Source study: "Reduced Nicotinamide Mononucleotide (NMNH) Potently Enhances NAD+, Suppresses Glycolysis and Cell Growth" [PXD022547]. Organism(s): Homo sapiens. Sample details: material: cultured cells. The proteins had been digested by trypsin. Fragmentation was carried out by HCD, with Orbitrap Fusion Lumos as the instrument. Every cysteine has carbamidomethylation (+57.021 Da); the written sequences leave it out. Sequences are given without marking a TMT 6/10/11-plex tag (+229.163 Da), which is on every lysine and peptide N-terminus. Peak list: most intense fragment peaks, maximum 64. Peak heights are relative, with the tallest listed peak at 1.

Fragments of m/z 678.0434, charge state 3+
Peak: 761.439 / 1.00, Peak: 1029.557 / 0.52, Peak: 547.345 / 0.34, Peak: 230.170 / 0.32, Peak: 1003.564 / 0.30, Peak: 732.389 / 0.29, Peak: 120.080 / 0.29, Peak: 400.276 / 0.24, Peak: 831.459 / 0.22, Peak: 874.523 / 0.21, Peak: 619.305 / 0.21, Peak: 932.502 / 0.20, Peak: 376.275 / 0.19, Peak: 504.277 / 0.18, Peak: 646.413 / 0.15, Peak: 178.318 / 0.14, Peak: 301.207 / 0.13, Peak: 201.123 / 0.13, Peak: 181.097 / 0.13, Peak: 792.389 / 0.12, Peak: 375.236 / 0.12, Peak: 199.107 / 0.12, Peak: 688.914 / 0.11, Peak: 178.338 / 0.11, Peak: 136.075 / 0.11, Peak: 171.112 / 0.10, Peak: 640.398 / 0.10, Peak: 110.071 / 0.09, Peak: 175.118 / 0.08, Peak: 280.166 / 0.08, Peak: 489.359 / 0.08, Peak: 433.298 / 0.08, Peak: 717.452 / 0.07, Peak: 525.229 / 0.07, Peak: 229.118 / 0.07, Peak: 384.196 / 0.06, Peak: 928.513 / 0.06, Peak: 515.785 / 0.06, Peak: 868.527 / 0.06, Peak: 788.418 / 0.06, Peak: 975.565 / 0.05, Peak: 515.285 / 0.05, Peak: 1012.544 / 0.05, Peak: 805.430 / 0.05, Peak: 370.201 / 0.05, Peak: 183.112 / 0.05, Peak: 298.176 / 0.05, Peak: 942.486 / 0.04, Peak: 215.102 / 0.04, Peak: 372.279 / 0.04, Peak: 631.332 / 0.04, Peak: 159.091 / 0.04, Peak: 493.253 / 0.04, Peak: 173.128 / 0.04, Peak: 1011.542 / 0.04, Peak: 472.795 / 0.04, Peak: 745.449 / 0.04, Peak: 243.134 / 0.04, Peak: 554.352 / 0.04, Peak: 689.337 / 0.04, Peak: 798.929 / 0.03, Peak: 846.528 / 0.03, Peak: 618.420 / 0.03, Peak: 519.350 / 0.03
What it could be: {"AVFVDLEPTVIDEVRT": "99%"}
Mods: only the fixed ones
Theoretical neutral mass: 2031.1091 Da
Share of listed intensity explained: 74%
Bonds covered: 13 of 15
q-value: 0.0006
Neutral mass: 2031.108 Da
Termini: one end was not made by the enzyme
Order taken from the database: V14-T16
Peak annotations: {"120.080": "imm. F", "171.112": "PT-CO internal", "173.128": "TV-CO internal", "181.097": "PT-H2O internal", "183.112": "TV-H2O internal", "199.107": "PT internal", "201.123": "TV internal", "215.102": "VD internal", "229.118": "DL internal", "230.170": "cleaved tag", "243.134": "LE internal", "280.166": "PTV-H2O internal", "298.176": "PTV internal", "301.207": "b1", "372.279": "a2", "375.236": "y3", "400.276": "b2", "504.277": "y4", "515.285": "y9²⁺", "515.785": "y9²⁺ isotope", "519.350": "a3", "547.345": "b3", "618.420": "a4", "619.305": "y5", "646.413": "b4", "732.389": "y6", "761.439": "b5", "831.459": "y7", "846.528": "a6", "874.523": "b6", "932.502": "y8", "975.565": "a7", "1003.564": "b7", "1011.542": "y9-H2O", "1029.557": "y9"}